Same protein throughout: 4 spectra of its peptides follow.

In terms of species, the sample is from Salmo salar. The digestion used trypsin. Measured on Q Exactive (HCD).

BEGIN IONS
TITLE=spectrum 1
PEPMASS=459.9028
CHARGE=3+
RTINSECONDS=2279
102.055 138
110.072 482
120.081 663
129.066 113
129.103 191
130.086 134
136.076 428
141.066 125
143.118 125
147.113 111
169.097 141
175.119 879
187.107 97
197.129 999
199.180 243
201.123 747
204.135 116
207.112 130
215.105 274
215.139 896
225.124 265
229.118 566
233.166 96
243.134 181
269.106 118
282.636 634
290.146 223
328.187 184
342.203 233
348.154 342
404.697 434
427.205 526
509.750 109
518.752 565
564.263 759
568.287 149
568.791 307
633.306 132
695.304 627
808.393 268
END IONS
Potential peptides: {"ELVDLLMHHDR": 0.99}
Fragment assignments: a2 at 215.139, y1 at 175.119, y4 at 564.263, DL-CO internal at 201.123, y4++ at 282.636, y5 at 695.304, DL internal at 229.118, y8++ at 518.752, y3 at 427.205, imm. H at 110.072, y6++ at 404.697, y5++ at 348.154, y6 at 808.393, b2-H2O at 225.124, b3 at 342.203, y2 at 290.146, LVD internal at 328.187, b2 at 243.134, y9++ at 568.287, a1 at 102.055, MH internal at 269.106, y8-H2O++ at 509.750

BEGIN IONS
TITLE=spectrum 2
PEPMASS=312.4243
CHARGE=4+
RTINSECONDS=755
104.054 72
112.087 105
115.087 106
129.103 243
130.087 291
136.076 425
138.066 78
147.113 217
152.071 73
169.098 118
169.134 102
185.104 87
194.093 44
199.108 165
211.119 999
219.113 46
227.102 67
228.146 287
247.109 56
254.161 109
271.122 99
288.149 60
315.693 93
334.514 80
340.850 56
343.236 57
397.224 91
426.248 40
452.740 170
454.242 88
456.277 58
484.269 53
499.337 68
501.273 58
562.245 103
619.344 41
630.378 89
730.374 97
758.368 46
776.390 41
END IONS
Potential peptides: {"ARPEYMRPVK": 0.99}
Fragment assignments: b2-NH3 at 211.119, imm. Y at 136.076, y1-NH3 at 130.087, b2 at 228.146, y1-H2O at 129.103, y1 at 147.113, y7-H2O++ at 452.740, PE-CO internal at 199.108, RP internal at 254.161, imm. R-NH3 at 112.087, y5++ at 315.693, y6++ at 397.224, y5 at 630.378, b4 at 454.242, imm. M at 104.054, y4 at 499.337, PE internal at 227.102, MR internal at 288.149, y3 at 343.236, MRPV internal at 484.269, b4-NH3++ at 219.113, a4 at 426.248

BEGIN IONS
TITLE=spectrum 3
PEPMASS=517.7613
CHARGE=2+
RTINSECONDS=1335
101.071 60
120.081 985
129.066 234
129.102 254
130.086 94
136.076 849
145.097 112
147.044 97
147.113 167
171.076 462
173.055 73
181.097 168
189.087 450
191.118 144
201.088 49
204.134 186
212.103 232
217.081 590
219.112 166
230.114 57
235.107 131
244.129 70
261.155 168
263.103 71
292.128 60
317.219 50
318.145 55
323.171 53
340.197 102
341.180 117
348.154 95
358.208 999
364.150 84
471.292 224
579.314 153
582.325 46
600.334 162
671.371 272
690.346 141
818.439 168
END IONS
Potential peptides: {"TDFAELPNK": 0.99}
Fragment assignments: y3 at 358.208, imm. F at 120.081, b2 at 217.081, a2 at 189.087, y6 at 671.371, y1-H2O at 129.102, PN internal at 212.103, y4 at 471.292, y2 at 261.155, y7 at 818.439, y1 at 147.113, FA internal at 219.112, y5 at 600.334, FA-CO internal at 191.118, DF-CO internal at 235.107, y3-NH3 at 341.180, y3-H2O at 340.197, FAE internal at 348.154, y1-NH3 at 130.086, b3 at 364.150, DF internal at 263.103, y2-NH3 at 244.129, AE internal at 201.088, y5-H2O at 582.325

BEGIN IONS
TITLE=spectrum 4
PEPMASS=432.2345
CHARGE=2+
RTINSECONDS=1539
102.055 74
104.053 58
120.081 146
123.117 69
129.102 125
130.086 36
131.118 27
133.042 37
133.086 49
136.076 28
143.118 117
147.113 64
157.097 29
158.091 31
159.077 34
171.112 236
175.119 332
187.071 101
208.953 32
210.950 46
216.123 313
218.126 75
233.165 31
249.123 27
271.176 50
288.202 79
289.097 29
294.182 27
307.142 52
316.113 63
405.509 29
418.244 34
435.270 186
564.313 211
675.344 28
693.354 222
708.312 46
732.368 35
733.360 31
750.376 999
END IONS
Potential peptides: {"IGEEFIR": 0.99}
Fragment assignments: y6 at 750.376, y1 at 175.119, b2 at 171.112, y5 at 693.354, y4 at 564.313, y3 at 435.270, imm. F at 120.081, a2 at 143.118, GE internal at 187.071, y2 at 288.202, imm. E at 102.055, GEE internal at 316.113, y2-NH3 at 271.176, y6-H2O at 732.368, GE-CO internal at 159.077, y3-NH3 at 418.244, y1-NH3 at 158.091, y5-H2O at 675.344

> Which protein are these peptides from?
Alpha-1,4 glucan phosphorylase (pygma, A0A1S3L2W8).

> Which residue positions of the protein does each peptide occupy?
ARPEYMRPVK (193-202), TDFAELPNK (325-333), IGEEFIR (508-514), ELVDLLMHHDR (762-772).

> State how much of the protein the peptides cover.
The sequence coverage is 37 of 844 residues, equal to 4%.